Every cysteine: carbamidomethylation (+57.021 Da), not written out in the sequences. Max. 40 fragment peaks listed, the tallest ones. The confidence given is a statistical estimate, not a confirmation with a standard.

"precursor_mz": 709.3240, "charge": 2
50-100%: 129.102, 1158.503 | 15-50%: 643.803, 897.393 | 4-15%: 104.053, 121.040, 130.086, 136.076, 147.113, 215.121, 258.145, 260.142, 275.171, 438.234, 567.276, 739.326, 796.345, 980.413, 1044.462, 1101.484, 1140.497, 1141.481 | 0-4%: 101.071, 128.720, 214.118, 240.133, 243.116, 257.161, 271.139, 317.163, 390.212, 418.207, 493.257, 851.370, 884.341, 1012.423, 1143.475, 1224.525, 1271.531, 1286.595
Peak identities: y1+ = 147.113 | y2+ = 275.171 | y3+ = 438.234 | y4+ = 567.276 | y6+ = 739.326 | y7+ = 796.345 | y8+ = 897.393 | y9+ = 1044.462 | y10+ = 1101.484 | y11+ = 1158.503 | y12+ = 1286.595 | y12++ = 643.803 | b2+ = 260.142 | b3+ = 317.163 | b9+ = 851.370 | b10+ = 980.413 | b11+ = 1143.475 | b12+ = 1271.531 | y1-H2O+ = 129.102 | y1-NH3+ = 130.086 | y2-H2O+ = 257.161 | y2-NH3+ = 258.145 | y11-H2O+ = 1140.497 | y11-NH3+ = 1141.481 | b2-NH3+ = 243.116 | KGGF internal = 390.212 | Imm-Q = 101.071 | Imm-M = 104.053 | Imm-Y = 136.076
Sequence: MKGGFTGGDEYQK
Estimated confidence: near certain, 99%
Not ruled out: none close
Modifications: none
Species: Homo sapiens

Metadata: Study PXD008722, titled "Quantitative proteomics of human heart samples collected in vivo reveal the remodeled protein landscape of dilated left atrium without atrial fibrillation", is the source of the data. Source organism: Homo sapiens. The sample: material: right atrium biopsy; clinical group: mitral valve regurgitation; fraction: 9. Digestion protease: trypsin. Fragment spectra were generated by HCD and measured on Q Exactive.